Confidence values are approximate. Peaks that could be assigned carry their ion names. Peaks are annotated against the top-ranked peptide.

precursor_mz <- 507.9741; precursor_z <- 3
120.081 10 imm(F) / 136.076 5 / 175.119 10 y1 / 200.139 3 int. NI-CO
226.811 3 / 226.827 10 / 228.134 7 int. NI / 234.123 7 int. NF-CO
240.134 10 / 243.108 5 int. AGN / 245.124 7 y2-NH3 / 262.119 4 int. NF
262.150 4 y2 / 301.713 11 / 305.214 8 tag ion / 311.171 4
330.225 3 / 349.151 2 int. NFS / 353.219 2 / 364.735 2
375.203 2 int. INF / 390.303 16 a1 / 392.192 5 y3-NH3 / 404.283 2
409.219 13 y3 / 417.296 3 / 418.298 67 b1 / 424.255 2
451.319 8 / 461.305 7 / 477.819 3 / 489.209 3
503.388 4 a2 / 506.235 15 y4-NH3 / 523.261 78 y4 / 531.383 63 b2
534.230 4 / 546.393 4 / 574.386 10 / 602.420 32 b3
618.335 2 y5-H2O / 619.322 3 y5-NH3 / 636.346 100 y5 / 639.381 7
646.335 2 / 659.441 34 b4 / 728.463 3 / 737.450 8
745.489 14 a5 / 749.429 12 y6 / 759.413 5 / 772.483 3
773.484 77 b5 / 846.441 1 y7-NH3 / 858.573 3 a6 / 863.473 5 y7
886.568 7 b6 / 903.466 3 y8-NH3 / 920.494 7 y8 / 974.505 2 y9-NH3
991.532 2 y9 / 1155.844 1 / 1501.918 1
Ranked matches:
1) (tmtpro)-IIAGNIINFSR	99%
Chemical formula: C63[13C]7H117N17[15N]2O18; Explained intensity: 83%; Cleavages seen: 10 of 10; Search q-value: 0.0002; Neutral mass: 1520.900 Da; Residues whose order the peaks leave open: none

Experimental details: Protease: trypsin. Data were collected on Orbitrap Fusion Lumos.